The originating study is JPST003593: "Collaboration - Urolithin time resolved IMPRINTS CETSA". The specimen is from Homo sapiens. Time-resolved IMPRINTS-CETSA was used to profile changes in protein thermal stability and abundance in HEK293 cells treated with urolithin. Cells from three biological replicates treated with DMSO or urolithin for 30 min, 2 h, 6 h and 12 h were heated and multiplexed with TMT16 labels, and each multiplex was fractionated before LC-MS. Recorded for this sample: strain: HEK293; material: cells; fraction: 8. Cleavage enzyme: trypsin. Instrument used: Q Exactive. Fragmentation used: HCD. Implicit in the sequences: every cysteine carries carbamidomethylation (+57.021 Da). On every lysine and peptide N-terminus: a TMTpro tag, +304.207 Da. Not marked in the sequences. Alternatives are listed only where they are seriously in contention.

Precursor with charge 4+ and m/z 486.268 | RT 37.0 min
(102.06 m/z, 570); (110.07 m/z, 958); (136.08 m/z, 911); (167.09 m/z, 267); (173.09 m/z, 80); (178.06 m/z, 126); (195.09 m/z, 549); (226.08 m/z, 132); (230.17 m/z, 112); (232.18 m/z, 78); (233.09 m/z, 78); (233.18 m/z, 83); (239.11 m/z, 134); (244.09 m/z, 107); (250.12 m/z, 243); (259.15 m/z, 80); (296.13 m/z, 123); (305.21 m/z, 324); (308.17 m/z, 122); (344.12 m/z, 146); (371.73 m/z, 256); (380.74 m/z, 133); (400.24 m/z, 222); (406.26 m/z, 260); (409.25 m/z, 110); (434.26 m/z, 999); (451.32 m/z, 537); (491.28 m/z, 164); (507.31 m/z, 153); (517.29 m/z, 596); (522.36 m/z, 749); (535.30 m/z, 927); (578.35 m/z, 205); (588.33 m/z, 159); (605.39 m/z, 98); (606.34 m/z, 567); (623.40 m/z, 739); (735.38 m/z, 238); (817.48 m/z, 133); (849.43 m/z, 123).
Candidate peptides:
  ETAENYLGHTAK (0.99)
Mods: only the fixed ones; Elemental formula: C73[13C]14H138N18[15N]4O27; Monoisotopic mass: 1941.0453 Da; Bond coverage: 10 of 11
Assigned peaks: y1+ +K at 451.32, y2+ +A at 522.36, y3+ +T at 623.40, y4++ +H at 380.74, y5+ +G at 817.48, y5++ at 409.25, b1+ +E at 434.26, b2+ +T at 535.30, b3+ +A at 606.34, b4+ +E at 735.38, b5+ +N at 849.43, y3-H2O+ at 605.39, y4-H2O++ at 371.73, y5-H2O++ at 400.24, b2-H2O+ at 517.29, b3-H2O+ at 588.33, a1+ at 406.26, a2+ at 507.31, a3+ at 578.35, GH-CO internal at 167.09, TA internal at 173.09, GH internal at 195.09, EN-H2O internal at 226.08, HT internal at 239.11, EN internal at 244.09, GHT internal at 296.13, LGH internal at 308.17, immonium E at 102.06, immonium H at 110.07, immonium Y at 136.08, tag ion at 305.21